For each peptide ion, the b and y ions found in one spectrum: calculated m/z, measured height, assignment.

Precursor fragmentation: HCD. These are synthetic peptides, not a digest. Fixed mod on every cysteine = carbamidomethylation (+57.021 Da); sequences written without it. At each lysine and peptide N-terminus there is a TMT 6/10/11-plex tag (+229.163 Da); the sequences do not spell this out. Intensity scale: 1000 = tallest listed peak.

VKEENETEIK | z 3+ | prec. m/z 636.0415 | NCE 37
709.382;1000 b8++
376.276;970 y1
594.337;770 b6++
489.360;670 y2
719.450;570 y4
472.794;550 b4++
644.861;460 b7++
618.402;400 y3
529.816;390 b5++
408.273;360 b3++
789.443;310 y9++
962.536;250 y6
765.924;220 b9++
329.239;190 b1
1220.621;180 y8
848.493;170 y5
1091.578;160 y7
343.752;100 b2++
1187.667;100 b6

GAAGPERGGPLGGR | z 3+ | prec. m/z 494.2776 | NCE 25
486.287;1000 b4
385.225;820 y8++
434.746;500 b7++
175.119;450 y1
491.767;430 b9++
429.266;270 b3
499.299;240 y5
250.153;210 y5++
289.162;200 y3
358.229;140 b2
402.246;70 y4
463.256;70 b8++
287.192;60 b1
498.273;60 y10++
232.140;40 y2
449.746;40 y9++
278.664;30 y6++
307.174;20 y7++

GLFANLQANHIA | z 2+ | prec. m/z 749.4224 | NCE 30
648.357;1000 b10++
1158.647;400 b9
704.899;330 b11++
732.424;280 b5
973.567;200 b7
845.508;180 b6
1044.604;180 b8
340.198;160 y3
547.344;90 b3
618.381;90 b4
454.241;60 y4
400.276;50 b2
203.139;30 y2
287.192;30 b1

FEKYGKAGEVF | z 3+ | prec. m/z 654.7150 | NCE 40
506.281;1000 b2
377.239;933 b1
936.535;700 y7
1099.599;500 y8
793.453;467 y10++
849.495;467 b9++
166.086;433 y1
432.273;400 b3++
728.932;367 y9++
542.316;300 b5++
265.155;267 y2
513.805;267 b4++
879.514;200 y6
863.539;167 b3
1026.602;167 b4

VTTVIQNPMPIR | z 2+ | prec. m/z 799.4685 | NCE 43
630.402;1000 b4
329.239;767 b1
175.119;745 y1
531.334;678 b3
743.486;544 b5
613.349;511 y5
385.256;422 y3
430.286;355 b2
1269.698;322 y11
871.545;300 b6
985.588;278 b7
968.535;211 y8
1168.651;156 y10
727.392;133 y6
855.451;133 y7
1067.603;111 y9
288.203;67 y2
516.296;44 y4
1213.681;33 b9

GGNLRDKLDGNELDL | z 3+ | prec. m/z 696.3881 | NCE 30
714.422;1000 b9++
421.738;769 b6++
247.129;462 y2
864.476;385 b12++
132.102;154 y1
364.224;154 b5++
900.986;154 y14++
921.018;154 b13++
978.531;154 b14++
458.256;77 b3
600.367;77 b7++
660.320;77 y6
799.954;77 b11++
842.468;77 b6
1245.689;77 y9

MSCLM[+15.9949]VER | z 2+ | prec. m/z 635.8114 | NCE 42
175.119;1000 y1
608.273;530 b3
721.357;370 b4
361.211;210 b1
448.243;160 b2
403.230;110 y3
304.162;80 y2
868.393;40 b5

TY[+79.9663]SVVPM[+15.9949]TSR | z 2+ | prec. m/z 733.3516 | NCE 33
859.416;1000 b5
607.287;440 y5
760.348;330 b4
175.119;240 y1
262.151;130 y2
331.218;110 b1
363.199;70 y3
706.355;70 y6
574.248;40 b2
892.456;30 y8
1135.485;30 y9
1103.505;20 b7

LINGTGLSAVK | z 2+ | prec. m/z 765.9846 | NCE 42
343.254;1000 b1
376.276;630 y1
456.338;320 b2
475.344;230 y2
633.413;200 y4
570.381;180 b3
785.472;160 b6
546.381;150 y3
803.519;100 y6
985.588;100 b8
627.403;90 b4
728.450;80 b5
898.556;80 b7
961.588;60 y8
1075.631;60 y9
1056.625;50 b9
746.497;40 y5
1188.715;40 y10
904.567;30 y7
1155.693;30 b10